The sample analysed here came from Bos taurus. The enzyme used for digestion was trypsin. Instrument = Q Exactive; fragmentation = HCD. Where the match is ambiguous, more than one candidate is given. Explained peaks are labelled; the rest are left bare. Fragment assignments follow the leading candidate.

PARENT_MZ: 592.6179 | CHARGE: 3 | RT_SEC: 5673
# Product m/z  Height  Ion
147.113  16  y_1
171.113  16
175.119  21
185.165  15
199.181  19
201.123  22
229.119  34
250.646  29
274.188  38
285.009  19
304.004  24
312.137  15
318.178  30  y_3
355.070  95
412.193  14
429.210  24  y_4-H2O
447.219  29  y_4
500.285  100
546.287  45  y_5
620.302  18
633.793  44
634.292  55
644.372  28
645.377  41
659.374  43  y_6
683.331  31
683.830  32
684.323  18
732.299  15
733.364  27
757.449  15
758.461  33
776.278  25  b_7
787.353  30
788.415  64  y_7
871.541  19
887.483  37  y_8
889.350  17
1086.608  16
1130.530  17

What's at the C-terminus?
Lysine [K].

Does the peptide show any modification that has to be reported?
No modifications to list.

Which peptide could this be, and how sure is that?
#1 EEMGEEAIVELVENGK | 99%